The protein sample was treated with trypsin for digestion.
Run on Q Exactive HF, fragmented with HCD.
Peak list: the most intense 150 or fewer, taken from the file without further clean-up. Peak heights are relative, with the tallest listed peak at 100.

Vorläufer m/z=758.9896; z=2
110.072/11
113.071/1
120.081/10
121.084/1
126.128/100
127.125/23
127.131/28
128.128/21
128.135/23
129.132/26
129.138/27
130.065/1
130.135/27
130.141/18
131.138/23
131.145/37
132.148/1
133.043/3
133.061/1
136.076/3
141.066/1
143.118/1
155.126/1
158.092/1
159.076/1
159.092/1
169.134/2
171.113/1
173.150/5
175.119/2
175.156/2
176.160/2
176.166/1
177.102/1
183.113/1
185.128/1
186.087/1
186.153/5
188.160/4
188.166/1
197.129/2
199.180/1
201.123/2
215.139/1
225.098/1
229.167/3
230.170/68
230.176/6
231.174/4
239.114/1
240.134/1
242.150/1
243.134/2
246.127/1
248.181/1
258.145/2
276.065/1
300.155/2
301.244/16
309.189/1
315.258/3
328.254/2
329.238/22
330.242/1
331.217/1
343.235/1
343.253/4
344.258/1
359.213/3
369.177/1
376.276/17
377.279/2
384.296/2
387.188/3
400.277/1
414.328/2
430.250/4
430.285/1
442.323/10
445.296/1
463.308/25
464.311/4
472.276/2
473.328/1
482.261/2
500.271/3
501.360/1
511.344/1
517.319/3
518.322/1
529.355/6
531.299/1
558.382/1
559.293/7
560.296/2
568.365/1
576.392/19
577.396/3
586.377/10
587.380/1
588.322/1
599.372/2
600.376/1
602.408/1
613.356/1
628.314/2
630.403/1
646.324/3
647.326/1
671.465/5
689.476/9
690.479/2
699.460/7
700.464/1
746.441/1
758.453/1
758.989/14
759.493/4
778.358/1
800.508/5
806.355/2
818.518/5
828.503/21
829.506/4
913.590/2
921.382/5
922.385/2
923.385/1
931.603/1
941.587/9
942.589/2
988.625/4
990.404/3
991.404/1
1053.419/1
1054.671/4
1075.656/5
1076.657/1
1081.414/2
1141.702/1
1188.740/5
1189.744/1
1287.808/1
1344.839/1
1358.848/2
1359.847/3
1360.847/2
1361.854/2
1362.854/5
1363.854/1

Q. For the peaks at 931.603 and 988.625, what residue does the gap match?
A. The spacing comes out at 57.022. That corresponds to glycine (G), residue mass 57.021.

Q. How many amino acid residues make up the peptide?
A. Length: 10 residues.

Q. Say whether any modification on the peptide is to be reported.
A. Yes, specifically a TMT 6/10/11-plex tag on the N-terminus and a TMT 6/10/11-plex tag on K10.

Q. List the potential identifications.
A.
  [+229.1629]-VLSGLEILSK[+229.1629]	99%

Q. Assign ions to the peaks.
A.
126.128 reporter ion
127.125 reporter ion
127.131 reporter ion
128.128 reporter ion
128.135 reporter ion
129.132 reporter ion
129.138 reporter ion
130.135 reporter ion
130.141 reporter ion
131.138 reporter ion
131.145 reporter ion
132.148 reporter ion M+1
143.118 internal GL-CO
171.113 internal GL
183.113 internal LS-H2O
201.123 internal LS
215.139 internal LE-CO
230.170 intact tag
231.174 intact tag M+1
240.134 internal LSG-H2O
243.134 internal LE
258.145 internal LSG
300.155 internal GLE
301.244 a1
329.238 b1
330.242 b1 M+1
376.276 y1
377.279 y1 M+1
387.188 internal SGLE
414.328 a2
442.323 b2
445.296 y2-H2O
463.308 y2
464.311 y2 M+1
501.360 a3
511.344 b3-H2O
529.355 b3
558.382 y3-H2O
568.365 b4-H2O
576.392 y3
577.396 y3 M+1
586.377 b4
587.380 b4 M+1
671.465 y4-H2O
689.476 y4
690.479 y4 M+1
699.460 b5
700.464 b5 M+1
758.989 p++
759.493 p++ M+1
800.508 y5-H2O
818.518 y5
828.503 b6
829.506 b6 M+1
913.590 y6-H2O
931.603 y6
941.587 b7
942.589 b7 M+1
988.625 y7
1054.671 b8
1075.656 y8
1076.657 y8 M+1
1141.702 b9
1188.740 y9
1189.744 y9 M+1

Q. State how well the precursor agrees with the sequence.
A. Theoretical m/z 758.9894; mass error +0.3 ppm.

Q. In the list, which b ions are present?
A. b1, b2, b3, b4, b5, b6, b7, b8 and b9.